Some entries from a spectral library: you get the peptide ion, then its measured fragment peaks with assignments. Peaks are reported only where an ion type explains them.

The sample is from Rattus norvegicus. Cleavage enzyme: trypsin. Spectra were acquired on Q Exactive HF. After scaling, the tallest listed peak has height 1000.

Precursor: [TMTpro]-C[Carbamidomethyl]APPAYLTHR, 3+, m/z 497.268
	110.071 <99> imm. H
	112.087 <12> imm. R-NH3
	136.076 <165> imm. Y
	141.102 <30> internal AP-CO
	158.092 <20> y1-NH3
	169.097 <44> internal AP
	175.119 <172> y1
	195.113 <11> internal PP
	239.114 <28> internal TH
	266.150 <25> internal APP
	295.151 <44> y2-NH3
	305.215 <38> whole tag
	312.178 <42> y2
	332.161 <28> internal PAY
	396.199 <40> y3-NH3
	413.226 <144> y3
	437.250 <56> a1
	465.245 <565> b1
	508.287 <170> a2
	526.310 <154> y4
	536.282 <1000> b2
	633.335 <73> b3
	672.347 <27> y5-NH3
	683.352 <14> internal PAYLTH
	689.373 <330> y5
	730.388 <15> b4
	743.384 <20> y6-NH3
	760.410 <308> y6
	773.431 <29> a5
	801.425 <90> b5
	839.452 <19> y7-H2O
	840.437 <64> y7-NH3
	857.463 <753> y7
	936.497 <17> y8-H2O
	954.516 <144> y8
	964.489 <18> b6
Estimated confidence: confident

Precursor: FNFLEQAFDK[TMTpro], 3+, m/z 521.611
	120.081 <1000> imm. F
	191.118 <47> internal AF-CO
	219.113 <14> internal AF
	233.165 <32> internal FL-CO
	234.124 <33> a2
	235.108 <26> internal FD-CO
	240.098 <41> internal EQ-H2O
	243.134 <17> internal LE
	245.092 <28> b2-NH3
	258.108 <26> internal EQ
	261.160 <26> internal FL
	262.119 <209> b2
	263.103 <30> internal FD
	305.214 <51> whole tag
	311.135 <21> internal EQA-H2O
	329.144 <16> internal EQA
	371.192 <19> internal LEQ
	375.203 <28> internal NFL
	390.202 <21> internal FLE
	409.187 <156> b3
	451.320 <284> y1
	504.243 <31> internal NFLE
	548.336 <17> y2-H2O
	566.347 <469> y2
	634.286 <13> b5-NH3
	651.314 <44> b5
	696.389 <119> y3-NH3
	713.415 <158> y3
	767.426 <72> y4-NH3
	779.372 <19> b6
	784.452 <58> y4
	850.409 <16> b7
Estimated confidence: confident

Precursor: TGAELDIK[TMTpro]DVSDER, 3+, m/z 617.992
	159.076 <873> b2
	173.092 <71> internal AE-CO
	175.119 <214> y1
	201.087 <214> internal AE
	212.103 <71> b3-H2O
	230.114 <392> b3
	258.109 <109> internal GAE
	287.135 <49> y2-NH3
	304.162 <1000> y2
	305.215 <88> whole tag
	314.171 <35> internal AEL
	331.161 <87> a4
	341.145 <82> b4-H2O
	359.156 <230> b4
	506.221 <255> y4
	548.336 <122> internal K[TMTpro]D
	569.256 <43> b6-H2O
	587.267 <71> b6
	605.289 <435> y5
	661.421 <164> internal DIK[TMTpro]
	720.316 <411> y6
	774.505 <37> internal LDIK[TMTpro]
	776.447 <155> internal DIK[TMTpro]D
	1152.618 <500> y7
	1265.703 <511> y8
	1362.708 <39> y9-H2O
	1380.730 <882> y9
	1493.814 <756> y10
	1604.845 <128> y11-H2O
	1622.856 <368> y11
	1693.894 <204> y12
	1750.913 <124> y13
Estimated confidence: confident

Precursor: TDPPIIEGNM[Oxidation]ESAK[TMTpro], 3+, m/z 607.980
	172.072 <42> internal GN
	183.149 <147> internal PI-CO
	189.087 <126> a2
	195.113 <43> internal PP
	211.144 <135> internal PI
	217.082 <140> b2
	277.086 <85> internal M[Oxidation]E
	305.214 <126> whole tag
	308.197 <285> internal PPI
	314.135 <50> b3
	411.188 <104> b4
	421.281 <222> internal PPII
	448.150 <36> internal EGNM[Oxidation]
	451.320 <1000> y1
	522.357 <798> y2
	524.272 <65> b5
	550.324 <187> internal PPIIE
	591.379 <69> y3-H2O
	637.356 <125> b6
	720.422 <119> y4-H2O
	738.433 <299> y4
	766.399 <72> b7
	821.470 <47> y5-CH4SO
	885.467 <42> y5
	992.535 <46> y7-CH4SO
	1020.499 <36> b10-CH4SO
	1444.800 <38> y11-CH4SO
	1541.851 <80> y12-CH4SO
	1605.846 <43> y12
Estimated confidence: confident

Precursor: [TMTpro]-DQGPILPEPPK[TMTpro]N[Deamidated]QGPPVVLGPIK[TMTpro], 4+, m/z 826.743
	155.081 <111> internal GP
	183.149 <210> internal PI-CO
	199.108 <51> internal PE-CO
	211.144 <55> internal PI
	227.103 <98> internal PE
	294.181 <60> internal PPV
	305.214 <71> whole tag
	393.250 <69> internal PPVV
	420.241 <116> b1
	451.320 <684> y1
	506.334 <40> internal PPVVL
	564.404 <227> y2
	605.322 <612> b3
	661.457 <1000> y3
	702.374 <207> b4
	718.479 <903> y4
	742.443 <115> internal PPK[TMTpro]N[Deamidated]
	787.463 <335> a5
	815.459 <928> b5
	831.563 <329> y5
	870.501 <90> internal PPK[TMTpro]N[Deamidated]Q
	900.548 <107> y20+++
	927.525 <109> internal PPK[TMTpro]N[Deamidated]QG
	928.542 <956> b6
	930.630 <108> y6
	968.538 <59> internal PEPPK[TMTpro]N[Deamidated]
	1126.643 <48> a8
	1154.638 <406> b8
	1223.805 <95> y9
	1418.799 <105> b22-NH3++
	1781.047 <46> b11
	1896.075 <128> b12
	2024.132 <186> b13
	2063.141 <62> b14-H2O
	2081.154 <320> b14
	2150.322 <380> y15
	2346.330 <49> a17
	2374.328 <104> b17
	2376.418 <142> y17
	2473.397 <91> b18
Estimated confidence: probable

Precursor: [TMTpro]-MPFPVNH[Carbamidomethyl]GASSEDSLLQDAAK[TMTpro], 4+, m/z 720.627
	110.071 <84> imm. H
	120.081 <71> imm. F
	242.150 <74> internal LQ
	244.093 <137> internal QD
	305.215 <122> whole tag
	357.177 <104> internal LQD
	436.255 <403> b1
	451.320 <1000> y1
	522.358 <836> y2
	593.395 <400> y3
	680.377 <285> b3
	708.420 <530> y4
	818.470 <124> y5-H2O
	819.456 <156> y5-NH3
	836.481 <218> y5
	990.541 <171> b6
	1156.627 <66> a7
	1184.621 <180> b7
	1241.643 <200> b8
	1312.681 <348> b9
	1399.714 <218> b10
	1486.745 <139> b11
	1598.775 <95> b12-NH3
	1713.794 <111> b13-NH3
Estimated confidence: probable